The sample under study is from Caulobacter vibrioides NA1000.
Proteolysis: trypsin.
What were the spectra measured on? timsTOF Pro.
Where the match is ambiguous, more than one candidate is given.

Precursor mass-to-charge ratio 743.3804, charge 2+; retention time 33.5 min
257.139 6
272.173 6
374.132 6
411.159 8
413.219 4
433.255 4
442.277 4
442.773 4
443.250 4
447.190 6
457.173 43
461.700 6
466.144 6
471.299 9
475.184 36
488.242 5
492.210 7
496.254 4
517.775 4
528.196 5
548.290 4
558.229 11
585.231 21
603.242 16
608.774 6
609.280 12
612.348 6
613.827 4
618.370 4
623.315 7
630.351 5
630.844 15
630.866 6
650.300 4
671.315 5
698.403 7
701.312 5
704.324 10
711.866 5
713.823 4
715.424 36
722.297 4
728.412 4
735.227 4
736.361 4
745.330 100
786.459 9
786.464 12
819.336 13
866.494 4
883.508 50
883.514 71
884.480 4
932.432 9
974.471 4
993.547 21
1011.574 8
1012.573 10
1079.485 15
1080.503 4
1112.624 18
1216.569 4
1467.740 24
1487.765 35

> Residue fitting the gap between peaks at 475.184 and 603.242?
The peaks are 128.058 apart, matching glutamine (Q) with residue mass 128.059.

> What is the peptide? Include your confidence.
(-17.03)-QDFTQPAPFAKPR (confidence 0.99)

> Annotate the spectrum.
y8: 883.514
b4-H2O: 457.173
y6: 715.424
b4: 475.184
b5-H2O: 585.231
y10: 1112.624
b5: 603.242
y7: 786.464
y9 isotope: 1012.573
y4: 471.299
y9: 1011.574
y6-NH3: 698.403
internal DFTQ: 492.210
internal PAPFAK: 612.348
a4: 447.190
y2: 272.173
b3: 374.132
y11(2+): 630.351
internal PAPF: 413.219
y8-NH3: 866.494
y5: 618.370

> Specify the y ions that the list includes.
y2, y4, y5, y6, y7, y8, y9, y10 and y11.

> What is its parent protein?
DUF1353 domain-containing protein (CCNA_00218, A0A0H3C324), residues 177 to 189.